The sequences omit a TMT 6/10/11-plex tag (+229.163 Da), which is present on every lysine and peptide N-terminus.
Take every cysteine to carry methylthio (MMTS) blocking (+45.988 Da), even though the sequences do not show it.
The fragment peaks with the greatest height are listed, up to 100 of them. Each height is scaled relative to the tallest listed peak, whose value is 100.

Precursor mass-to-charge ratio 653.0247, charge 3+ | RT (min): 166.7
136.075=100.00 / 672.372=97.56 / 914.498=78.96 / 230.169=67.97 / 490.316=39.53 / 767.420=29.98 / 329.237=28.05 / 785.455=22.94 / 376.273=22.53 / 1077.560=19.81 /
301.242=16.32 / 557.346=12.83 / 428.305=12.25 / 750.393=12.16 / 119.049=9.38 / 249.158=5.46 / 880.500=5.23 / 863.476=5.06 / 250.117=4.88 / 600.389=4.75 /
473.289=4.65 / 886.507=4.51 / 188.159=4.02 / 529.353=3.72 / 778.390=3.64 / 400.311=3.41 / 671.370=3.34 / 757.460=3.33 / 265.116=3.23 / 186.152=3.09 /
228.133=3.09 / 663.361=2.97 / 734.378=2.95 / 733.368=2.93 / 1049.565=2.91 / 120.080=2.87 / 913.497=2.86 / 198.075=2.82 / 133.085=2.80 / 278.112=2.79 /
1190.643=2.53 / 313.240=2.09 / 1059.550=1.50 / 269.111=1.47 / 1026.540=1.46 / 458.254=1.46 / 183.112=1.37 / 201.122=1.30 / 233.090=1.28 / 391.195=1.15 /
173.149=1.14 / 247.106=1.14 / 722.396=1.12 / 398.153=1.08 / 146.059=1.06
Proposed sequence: VVEDIEYLNYNK
Estimated confidence: almost certain, 99%
Competing matches: none in contention
Mods: only the fixed ones; Chemical formula: C84[13C]8H143N17[15N]2O27; Calculated mass: 1956.0610 Da; Matched intensity: 90%; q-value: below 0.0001; Order not fixed by the main ion series: N9-Y10
What each peak is: 376.273: y1, 490.316: y2, 767.420: y4, 880.500: y5, 329.237: b1, 428.305: b2, 557.346: b3, 672.372: b4, 785.455: b5, 914.498: b6, 1077.560: b7, 1190.643: b8, 473.289: y2-NH3, 750.393: y4-NH3, 863.476: y5-NH3, 1026.540: y6-NH3, 1059.550: b7-H2O, 301.242: a1, 400.311: a2, 529.353: a3, 757.460: a5, 886.507: a6, 1049.565: a7, 228.133: int LN, 250.117: int NY-CO, 278.112: int NY, 391.195: int YLN, 136.075: immonium Y, 230.169: intact tag

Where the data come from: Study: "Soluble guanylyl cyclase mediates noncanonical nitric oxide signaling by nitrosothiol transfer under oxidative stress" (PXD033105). The study's record names Mus musculus and Rattus norvegicus. Digest: trypsin. Mass spectrometer: Q Exactive HF.